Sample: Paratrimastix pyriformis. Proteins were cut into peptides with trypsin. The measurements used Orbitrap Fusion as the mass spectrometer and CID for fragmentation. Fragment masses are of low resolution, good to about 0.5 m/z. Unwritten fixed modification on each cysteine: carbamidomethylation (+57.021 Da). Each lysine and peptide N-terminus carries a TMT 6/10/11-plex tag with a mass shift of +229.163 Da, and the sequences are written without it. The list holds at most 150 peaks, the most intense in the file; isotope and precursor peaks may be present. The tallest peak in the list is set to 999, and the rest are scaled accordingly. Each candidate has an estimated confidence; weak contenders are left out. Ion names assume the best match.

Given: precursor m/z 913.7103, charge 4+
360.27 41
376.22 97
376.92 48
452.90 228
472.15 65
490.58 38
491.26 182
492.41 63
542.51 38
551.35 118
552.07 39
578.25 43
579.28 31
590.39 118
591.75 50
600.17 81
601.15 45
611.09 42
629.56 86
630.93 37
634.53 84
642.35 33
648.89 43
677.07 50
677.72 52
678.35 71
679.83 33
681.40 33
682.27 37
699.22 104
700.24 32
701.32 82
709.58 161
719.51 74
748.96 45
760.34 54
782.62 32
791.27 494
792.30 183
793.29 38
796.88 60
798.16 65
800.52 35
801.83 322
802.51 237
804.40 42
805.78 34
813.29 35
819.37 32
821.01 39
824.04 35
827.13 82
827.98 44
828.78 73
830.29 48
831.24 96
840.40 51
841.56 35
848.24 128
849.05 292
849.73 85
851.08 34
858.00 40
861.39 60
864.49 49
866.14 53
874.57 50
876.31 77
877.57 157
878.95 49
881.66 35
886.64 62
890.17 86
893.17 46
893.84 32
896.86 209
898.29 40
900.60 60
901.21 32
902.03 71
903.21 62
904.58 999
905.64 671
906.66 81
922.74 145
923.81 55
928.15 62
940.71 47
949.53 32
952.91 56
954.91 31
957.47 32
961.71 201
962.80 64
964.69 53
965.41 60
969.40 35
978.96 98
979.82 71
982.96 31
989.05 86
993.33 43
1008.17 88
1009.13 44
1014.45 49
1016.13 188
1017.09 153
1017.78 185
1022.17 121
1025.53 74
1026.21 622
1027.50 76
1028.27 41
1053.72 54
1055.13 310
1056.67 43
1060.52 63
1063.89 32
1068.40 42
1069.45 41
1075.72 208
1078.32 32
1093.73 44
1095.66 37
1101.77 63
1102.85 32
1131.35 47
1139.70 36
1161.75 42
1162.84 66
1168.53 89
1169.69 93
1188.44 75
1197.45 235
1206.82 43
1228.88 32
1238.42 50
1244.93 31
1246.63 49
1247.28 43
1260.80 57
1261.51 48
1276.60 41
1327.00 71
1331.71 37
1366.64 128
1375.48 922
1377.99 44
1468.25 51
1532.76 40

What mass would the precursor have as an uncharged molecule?
3650.812 Da; that is (m/z − 1.00728) times 4.

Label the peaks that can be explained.
* 376.22 = y1
* 590.39 = y3
* 719.51 = y4
* 877.57 = y6
* 551.35 = y8++
* 629.56 = y10++
* 709.58 = y11++
* 961.71 = y15++
* 831.24 = y20+++
* 578.25 = b3
* 791.27 = b5
* 904.58 = b6
* 452.90 = b6++
* 1375.48 = b10
* 801.83 = b12++
* 922.74 = b14++
* 978.96 = b15++
* 701.32 = y4-H2O
* 491.26 = y2 or b2
* 792.30 = b5 iso1
* 905.64 = b6 iso1

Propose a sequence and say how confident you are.
NFSVNIPCVDQVQLLDYCGVHSGTEVDK
Est. probability: 99%

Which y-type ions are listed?
y1, y3, y4, y6, y8, y10, y11, y15 and y20.